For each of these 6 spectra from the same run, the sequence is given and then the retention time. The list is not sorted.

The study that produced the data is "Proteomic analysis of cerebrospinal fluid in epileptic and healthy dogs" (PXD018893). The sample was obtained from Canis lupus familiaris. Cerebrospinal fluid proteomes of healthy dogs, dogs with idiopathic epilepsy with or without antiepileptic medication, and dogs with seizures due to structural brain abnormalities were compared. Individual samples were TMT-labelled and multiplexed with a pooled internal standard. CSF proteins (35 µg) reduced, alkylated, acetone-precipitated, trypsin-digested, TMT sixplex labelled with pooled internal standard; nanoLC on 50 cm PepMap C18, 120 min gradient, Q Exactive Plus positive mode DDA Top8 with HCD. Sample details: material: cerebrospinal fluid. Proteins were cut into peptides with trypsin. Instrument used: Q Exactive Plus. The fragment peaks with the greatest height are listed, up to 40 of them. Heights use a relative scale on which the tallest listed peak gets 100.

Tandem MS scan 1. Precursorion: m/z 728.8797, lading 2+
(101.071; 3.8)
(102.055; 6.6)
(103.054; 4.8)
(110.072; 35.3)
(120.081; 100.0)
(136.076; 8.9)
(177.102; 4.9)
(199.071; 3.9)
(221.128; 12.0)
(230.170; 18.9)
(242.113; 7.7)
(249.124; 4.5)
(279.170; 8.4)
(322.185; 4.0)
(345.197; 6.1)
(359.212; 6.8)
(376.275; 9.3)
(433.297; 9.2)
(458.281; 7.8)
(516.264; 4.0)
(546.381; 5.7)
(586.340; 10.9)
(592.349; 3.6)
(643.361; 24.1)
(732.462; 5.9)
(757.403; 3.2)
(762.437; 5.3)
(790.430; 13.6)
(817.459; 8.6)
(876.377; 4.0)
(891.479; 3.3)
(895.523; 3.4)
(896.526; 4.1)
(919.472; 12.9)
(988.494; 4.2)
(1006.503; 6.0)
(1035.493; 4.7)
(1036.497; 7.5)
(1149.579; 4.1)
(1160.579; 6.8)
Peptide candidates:
- (+229.16)-EVQGFESATFL, secure, 99%
Ion assignments: {"101.071": "imm Q", "102.055": "imm E", "120.081": "imm F", "221.128": "TF-CO internal", "230.170": "cleaved tag", "249.124": "TF internal", "279.170": "y2", "359.212": "b1", "458.281": "b2", "586.340": "b3", "643.361": "b4", "762.437": "a5", "790.430": "b5", "891.479": "a6", "919.472": "b6", "988.494": "b7-H2O", "1006.503": "b7", "1160.579": "b9-H2O"}
Eluted at 109.0 min

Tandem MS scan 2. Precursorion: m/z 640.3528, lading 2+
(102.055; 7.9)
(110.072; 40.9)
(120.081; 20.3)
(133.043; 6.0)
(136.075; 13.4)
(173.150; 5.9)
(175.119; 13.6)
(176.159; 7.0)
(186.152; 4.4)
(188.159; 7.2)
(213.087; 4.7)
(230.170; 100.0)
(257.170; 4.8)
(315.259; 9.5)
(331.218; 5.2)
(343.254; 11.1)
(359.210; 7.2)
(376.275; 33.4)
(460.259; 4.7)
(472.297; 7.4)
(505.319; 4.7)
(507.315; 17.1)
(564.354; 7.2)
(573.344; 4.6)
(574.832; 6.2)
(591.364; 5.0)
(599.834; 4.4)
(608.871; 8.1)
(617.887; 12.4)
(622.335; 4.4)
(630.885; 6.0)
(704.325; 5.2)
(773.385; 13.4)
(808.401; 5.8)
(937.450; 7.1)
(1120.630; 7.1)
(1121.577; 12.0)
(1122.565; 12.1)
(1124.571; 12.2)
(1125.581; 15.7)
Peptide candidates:
- (+229.16)-LEGEDK(+229.16)M, probable, 90%
Ion assignments: {"102.055": "imm E", "230.170": "cleaved tag", "315.259": "a1", "343.254": "b1", "472.297": "b2", "507.315": "y2", "622.335": "y3", "773.385": "b5", "808.401": "y5", "937.450": "y6"}
Eluted at 68.5 min

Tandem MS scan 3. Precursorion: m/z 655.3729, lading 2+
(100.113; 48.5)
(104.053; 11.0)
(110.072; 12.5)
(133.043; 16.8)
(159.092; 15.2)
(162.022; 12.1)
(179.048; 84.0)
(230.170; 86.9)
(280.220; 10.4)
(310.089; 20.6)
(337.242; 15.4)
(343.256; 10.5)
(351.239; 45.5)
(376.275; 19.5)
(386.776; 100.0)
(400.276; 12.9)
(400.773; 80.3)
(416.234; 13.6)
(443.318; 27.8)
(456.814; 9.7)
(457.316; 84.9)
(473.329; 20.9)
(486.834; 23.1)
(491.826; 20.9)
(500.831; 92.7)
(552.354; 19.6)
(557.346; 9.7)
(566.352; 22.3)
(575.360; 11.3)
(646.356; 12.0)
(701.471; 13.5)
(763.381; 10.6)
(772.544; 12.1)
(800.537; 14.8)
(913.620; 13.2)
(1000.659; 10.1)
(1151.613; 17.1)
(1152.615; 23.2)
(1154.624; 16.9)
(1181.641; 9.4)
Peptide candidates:
- (+229.16)-K(+229.16)NVLSMC(+57.02), probable, 95%
Ion assignments: {"104.053": "imm M", "133.043": "imm C(cam)", "179.048": "y1", "230.170": "cleaved tag", "310.089": "y2", "457.316": "b4²⁺", "491.826": "b5-H2O²⁺", "500.831": "b5²⁺", "557.346": "b6-H2O²⁺", "566.352": "b6²⁺", "701.471": "b2", "772.544": "a3", "800.537": "b3", "913.620": "b4", "1000.659": "b5"}
Eluted at 75.5 min

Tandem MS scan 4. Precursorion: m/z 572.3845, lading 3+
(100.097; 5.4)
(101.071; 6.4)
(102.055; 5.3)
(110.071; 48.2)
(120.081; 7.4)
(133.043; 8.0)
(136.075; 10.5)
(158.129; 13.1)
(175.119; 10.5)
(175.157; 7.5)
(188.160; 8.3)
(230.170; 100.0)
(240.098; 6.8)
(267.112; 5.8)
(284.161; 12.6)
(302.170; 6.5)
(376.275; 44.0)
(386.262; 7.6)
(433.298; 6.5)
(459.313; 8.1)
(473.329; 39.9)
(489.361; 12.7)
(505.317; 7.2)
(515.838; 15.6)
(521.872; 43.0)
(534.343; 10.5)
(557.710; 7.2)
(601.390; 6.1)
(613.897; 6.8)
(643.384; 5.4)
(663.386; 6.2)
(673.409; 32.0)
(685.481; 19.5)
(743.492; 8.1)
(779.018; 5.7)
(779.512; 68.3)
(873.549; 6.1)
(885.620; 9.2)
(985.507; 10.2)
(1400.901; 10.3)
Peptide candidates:
- TK(+229.16)VDK(+229.16)PVLK(+229.16), secure, 99%
Ion assignments: {"230.170": "cleaved tag", "376.275": "y1", "459.313": "b2", "489.361": "y2", "515.838": "b5²⁺", "521.872": "y5²⁺", "613.897": "b7²⁺", "673.409": "b4", "685.481": "y4"}
Eluted at 60.2 min

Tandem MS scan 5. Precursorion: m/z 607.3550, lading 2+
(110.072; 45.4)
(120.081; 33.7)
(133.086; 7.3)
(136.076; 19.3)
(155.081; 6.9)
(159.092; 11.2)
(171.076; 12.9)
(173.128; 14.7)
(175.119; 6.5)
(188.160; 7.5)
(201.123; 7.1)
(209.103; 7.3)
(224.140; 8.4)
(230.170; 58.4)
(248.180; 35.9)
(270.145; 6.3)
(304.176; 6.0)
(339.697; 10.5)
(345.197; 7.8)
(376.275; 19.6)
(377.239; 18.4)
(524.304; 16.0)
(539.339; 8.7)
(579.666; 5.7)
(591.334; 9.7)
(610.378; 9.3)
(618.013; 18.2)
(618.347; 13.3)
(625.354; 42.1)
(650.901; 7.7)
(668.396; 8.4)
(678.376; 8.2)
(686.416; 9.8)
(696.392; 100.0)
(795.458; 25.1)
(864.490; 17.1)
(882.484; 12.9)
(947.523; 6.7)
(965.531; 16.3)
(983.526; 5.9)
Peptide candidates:
- (+229.16)-FFTAVSTVL, secure, 99%
Ion assignments: {"120.081": "imm F", "173.128": "TV-CO internal", "201.123": "TV internal", "230.170": "cleaved tag", "377.239": "b1", "524.304": "b2", "625.354": "b3", "668.396": "a4", "678.376": "b4-H2O", "696.392": "b4", "795.458": "b5", "864.490": "b6-H2O", "882.484": "b6", "965.531": "b7-H2O", "983.526": "b7"}
Eluted at 122.1 min

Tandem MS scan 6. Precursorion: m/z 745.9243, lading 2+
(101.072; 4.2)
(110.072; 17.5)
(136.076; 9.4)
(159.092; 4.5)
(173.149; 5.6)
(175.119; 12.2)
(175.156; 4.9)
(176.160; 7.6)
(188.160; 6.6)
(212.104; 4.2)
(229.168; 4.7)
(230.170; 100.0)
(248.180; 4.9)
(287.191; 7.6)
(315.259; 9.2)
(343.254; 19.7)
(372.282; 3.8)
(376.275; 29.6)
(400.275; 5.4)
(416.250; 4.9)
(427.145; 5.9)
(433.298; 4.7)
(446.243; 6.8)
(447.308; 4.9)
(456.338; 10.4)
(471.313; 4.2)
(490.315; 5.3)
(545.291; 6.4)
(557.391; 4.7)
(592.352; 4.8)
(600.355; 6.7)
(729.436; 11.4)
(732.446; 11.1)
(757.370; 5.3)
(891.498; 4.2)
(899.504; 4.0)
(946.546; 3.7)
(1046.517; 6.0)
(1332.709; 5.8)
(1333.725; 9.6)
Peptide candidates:
- (+229.16)-GLAEGLESEK(+229.16), secure, 99%
Ion assignments: {"230.170": "cleaved tag", "287.191": "b1", "372.282": "a2", "376.275": "y1", "400.275": "b2", "471.313": "b3", "592.352": "y3", "600.355": "b4", "891.498": "y6", "899.504": "b7"}
Eluted at 73.8 min